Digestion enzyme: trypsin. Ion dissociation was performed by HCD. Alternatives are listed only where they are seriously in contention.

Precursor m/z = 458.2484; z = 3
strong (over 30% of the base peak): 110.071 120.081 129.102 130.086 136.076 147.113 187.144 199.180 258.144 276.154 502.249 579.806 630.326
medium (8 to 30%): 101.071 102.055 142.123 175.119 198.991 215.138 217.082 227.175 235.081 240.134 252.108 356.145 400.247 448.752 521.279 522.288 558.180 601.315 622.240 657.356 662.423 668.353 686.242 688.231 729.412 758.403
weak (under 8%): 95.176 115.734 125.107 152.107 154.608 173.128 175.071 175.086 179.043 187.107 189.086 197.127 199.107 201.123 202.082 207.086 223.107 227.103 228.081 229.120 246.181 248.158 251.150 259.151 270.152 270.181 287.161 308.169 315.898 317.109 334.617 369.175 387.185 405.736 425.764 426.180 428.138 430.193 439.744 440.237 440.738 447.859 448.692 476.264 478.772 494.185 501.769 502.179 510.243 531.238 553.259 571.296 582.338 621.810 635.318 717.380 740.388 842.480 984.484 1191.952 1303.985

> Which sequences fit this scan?
LTDSNLKVPEEK (prob. 0.99)

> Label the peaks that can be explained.
102.055 immonium E | 129.102 y1-H2O | 130.086 y1-NH3 | 147.113 y1 | 187.144 a2 | 197.127 b2-H2O | 215.138 b2 | 258.144 y2-H2O | 276.154 y2 | 317.109 internal DSN | 356.145 internal PEE | 387.185 y3-H2O | 430.193 internal DSNL | 476.264 b9-NH3++ | 478.772 y8++ | 502.249 y4 | 522.288 y9++ | 531.238 b5 | 579.806 y10++ | 601.315 y5 | 621.810 y11-NH3++ | 630.326 y11++ | 729.412 y6

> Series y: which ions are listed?
y1, y2, y4, y5, y6, y8, y9, y10 and y11.